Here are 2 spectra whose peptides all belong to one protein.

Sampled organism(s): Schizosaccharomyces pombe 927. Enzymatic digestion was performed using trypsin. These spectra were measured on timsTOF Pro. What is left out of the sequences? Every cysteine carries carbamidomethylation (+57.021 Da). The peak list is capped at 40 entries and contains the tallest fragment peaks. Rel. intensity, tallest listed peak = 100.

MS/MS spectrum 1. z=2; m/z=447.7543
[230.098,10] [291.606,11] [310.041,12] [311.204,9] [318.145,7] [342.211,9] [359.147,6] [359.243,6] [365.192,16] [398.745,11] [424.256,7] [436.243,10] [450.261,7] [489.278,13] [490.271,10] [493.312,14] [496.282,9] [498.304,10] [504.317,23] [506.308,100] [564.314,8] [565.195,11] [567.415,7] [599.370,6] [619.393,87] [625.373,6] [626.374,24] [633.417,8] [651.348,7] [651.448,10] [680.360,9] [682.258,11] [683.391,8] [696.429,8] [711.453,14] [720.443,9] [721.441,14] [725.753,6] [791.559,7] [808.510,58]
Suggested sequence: SSTLFAIR
Probability correct: 0.99
Peak annotations:
| m/z | ion |
|---|---|
| 342.211 | y3-NH3 |
| 359.243 | y3 |
| 489.278 | y4-NH3 |
| 506.308 | y4 |
| 619.393 | y5 |
| 720.443 | y6 |

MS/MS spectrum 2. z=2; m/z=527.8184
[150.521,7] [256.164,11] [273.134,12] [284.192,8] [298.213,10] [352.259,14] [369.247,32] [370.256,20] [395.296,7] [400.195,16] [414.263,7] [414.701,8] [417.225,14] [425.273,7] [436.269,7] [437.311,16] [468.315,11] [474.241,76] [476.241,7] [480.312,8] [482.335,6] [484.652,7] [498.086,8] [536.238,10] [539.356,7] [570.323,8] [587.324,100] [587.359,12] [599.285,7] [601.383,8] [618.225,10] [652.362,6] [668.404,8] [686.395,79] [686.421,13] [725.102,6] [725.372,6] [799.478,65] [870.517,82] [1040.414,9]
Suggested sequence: AIALVLGGGGAR
Probability correct: 0.99
Peak annotations:
| m/z | ion |
|---|---|
| 256.164 | b3 |
| 298.213 | int. IAL |
| 369.247 | b4 |
| 400.195 | y5-NH3 |
| 417.225 | y5 |
| 468.315 | b5 |
| 474.241 | y6 |
| 587.324 | y7 |
| 686.395 | y8 |
| 799.478 | y9 |
| 870.517 | y10 |

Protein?
Lysophospholipase NTE1 (nte1, Q9USJ4).

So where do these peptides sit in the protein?
SSTLFAIR (723-730), AIALVLGGGGAR (1008-1019).

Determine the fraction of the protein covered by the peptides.
A total of 20 of 1316 residues (2%).